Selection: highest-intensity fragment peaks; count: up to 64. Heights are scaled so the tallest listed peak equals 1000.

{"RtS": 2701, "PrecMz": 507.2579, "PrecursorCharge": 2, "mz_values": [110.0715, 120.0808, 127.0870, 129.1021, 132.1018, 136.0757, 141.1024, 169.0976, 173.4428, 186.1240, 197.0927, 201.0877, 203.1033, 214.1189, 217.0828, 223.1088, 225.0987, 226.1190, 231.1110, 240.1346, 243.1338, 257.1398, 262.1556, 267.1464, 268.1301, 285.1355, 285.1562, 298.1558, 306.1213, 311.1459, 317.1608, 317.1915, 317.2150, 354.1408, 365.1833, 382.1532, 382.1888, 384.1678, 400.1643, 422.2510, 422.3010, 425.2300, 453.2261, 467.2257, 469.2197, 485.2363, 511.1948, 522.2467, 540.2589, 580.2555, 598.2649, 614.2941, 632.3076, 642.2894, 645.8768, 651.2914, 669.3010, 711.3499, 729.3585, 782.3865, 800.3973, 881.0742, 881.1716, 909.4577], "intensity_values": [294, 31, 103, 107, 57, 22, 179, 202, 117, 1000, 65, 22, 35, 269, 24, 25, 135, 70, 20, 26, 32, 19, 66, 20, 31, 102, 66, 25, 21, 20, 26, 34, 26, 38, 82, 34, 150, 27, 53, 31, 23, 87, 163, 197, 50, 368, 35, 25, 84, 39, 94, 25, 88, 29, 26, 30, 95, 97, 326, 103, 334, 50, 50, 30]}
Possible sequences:
  NVAPFHSEL [99%]
Elemental formula: C46H68N12O14 | Theoretical neutral mass: 1012.4978 Da | Precursor mass error: +3.4 ppm | Share of listed intensity explained: 75% | Backbone bonds with an ion: 5 of 8 | Residues the ladder does not order: N1-V2, H6-E8
Fragment ions: a2 = 186.1240 | y4 = 485.2363 | y7 = 800.3973 | y6 = 729.3585 | Imm-H = 110.0715 | b2 = 214.1189 | int. AP = 169.0976 | y4-H2O = 467.2257 | int. AP-CO = 141.1024 | int. APFH = 453.2261 | int. PFH = 382.1888 | int. HS = 225.0987 | y7-H2O = 782.3865 | int. FH = 285.1355 | y6-H2O = 711.3499 | int. PFHSE = 598.2649 | y5 = 632.3076 | y6^2 = 365.1833 | b3 = 285.1562 | b2-NH3 = 197.0927 | y1 = 132.1018 | int. PFHS = 469.2197 | int. HSE = 354.1408 | y2-H2O = 243.1338 | b3-NH3 = 268.1301 | Imm-F = 120.0808 | y5-H2O = 614.2941 | int. SE = 217.0828 | b3-H2O = 267.1464 | int. FH-CO = 257.1398

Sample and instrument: Species: Homo sapiens. Sample preparation did not include digestion with a protease. The instrument was Orbitrap Fusion.